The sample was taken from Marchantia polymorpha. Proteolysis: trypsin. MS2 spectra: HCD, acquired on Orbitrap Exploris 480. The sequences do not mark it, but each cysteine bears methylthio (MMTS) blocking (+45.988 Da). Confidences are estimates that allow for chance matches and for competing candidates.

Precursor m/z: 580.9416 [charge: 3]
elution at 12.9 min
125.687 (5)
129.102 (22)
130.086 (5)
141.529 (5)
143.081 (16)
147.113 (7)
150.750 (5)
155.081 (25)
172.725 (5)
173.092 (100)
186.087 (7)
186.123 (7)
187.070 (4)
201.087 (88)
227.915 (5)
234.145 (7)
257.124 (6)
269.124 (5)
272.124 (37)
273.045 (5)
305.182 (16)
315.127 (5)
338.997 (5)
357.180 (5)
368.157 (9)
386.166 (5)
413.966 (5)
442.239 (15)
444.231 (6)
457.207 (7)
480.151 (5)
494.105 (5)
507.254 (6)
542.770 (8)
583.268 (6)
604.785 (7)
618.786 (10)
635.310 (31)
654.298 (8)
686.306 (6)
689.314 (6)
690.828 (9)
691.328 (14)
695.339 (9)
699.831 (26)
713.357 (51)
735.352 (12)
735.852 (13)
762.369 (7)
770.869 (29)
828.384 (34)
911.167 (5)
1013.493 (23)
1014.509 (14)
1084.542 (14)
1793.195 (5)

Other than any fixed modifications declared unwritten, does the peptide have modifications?
Negative.

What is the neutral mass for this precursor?
1739.803 Da [(m/z − 1.00728) × 3].

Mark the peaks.
y1 = 147.11, y2 = 234.15, y3 = 305.18, y4 = 442.24, y7 = 713.36, y7(2+) = 357.18, y8 = 828.38, y10 = 1013.49, y10(2+) = 507.25, y11 = 1084.54, y11(2+) = 542.77, y14(2+) = 635.31, y15(2+) = 699.83, y16(2+) = 735.35, y17(2+) = 770.87, b2 = 201.09, b3 = 272.12, y1-H2O = 129.10, y1-NH3 = 130.09, y7-H2O = 695.34, y15-H2O(2+) = 690.83, a2 = 173.09, int AA = 143.08, int GGA = 186.09, int GK = 186.12, int EG = 187.07, int GGAA = 257.12, int AEGG = 315.13, y15-H2O(2+) M+1 = 691.33, y16(2+) M+1 = 735.85

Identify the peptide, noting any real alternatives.
AEAAEGGAAGKDPSSHASK
Reliability: firm
Also possible: none close